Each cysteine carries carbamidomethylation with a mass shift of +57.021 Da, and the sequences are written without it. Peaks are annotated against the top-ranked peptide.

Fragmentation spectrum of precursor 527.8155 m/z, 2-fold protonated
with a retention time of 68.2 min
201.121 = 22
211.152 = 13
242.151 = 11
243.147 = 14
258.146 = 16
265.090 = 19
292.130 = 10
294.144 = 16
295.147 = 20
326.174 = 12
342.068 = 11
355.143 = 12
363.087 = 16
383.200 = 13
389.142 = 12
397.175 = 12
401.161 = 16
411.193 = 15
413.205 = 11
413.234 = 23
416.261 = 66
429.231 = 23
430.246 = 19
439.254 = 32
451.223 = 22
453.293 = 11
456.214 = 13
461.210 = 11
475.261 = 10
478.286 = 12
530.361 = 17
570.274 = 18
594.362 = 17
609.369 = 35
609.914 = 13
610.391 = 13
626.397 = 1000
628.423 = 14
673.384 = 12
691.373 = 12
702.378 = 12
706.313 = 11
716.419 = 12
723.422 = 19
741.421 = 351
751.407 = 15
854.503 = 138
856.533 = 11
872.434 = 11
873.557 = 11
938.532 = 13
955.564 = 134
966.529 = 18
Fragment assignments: 416.261 -> y_3 +LQR, 626.397 -> y_5 +PL, 741.421 -> y_6 +D, 854.503 -> y_7 +I, 955.564 -> y_8 +T, 478.286 -> y_8++, 201.121 -> b_2 +VT, 429.231 -> b_4 +ID, 609.369 -> y_5-NH3, 723.422 -> y_6-H2O, 938.532 -> y_8-NH3, 242.151 -> internal LQ, 439.254 -> internal IDPL
Suggested sequence: VTIDPLLQR - 0.99
PTMs: none
Chemical formula: C47H83N13O14
Calculated monoisotopic mass: 1053.6182 Da
Explained intensity: 77%
Backbone bonds with an ion: 5 of 8
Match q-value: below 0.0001
Protein match: Vigilin 1 (vgl1, O59810)
Residues: 580-588
Species: Schizosaccharomyces pombe
Measured neutral mass: 1053.616 Da

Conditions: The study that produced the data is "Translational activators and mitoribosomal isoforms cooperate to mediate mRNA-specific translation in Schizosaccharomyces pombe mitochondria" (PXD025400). Source species: Schizosaccharomyces pombe 927. Anti-cMyc immunoprecipitation from mitochondria (Mg2+), short SDS-PAGE migration, Coomassie staining, in-gel trypsin digestion; nanoElute C18 Aurora column 100 min gradient, timsTOF Pro PASEF DDA, m/z 100-1700. The proteins underwent trypsin digestion. Run on timsTOF Pro.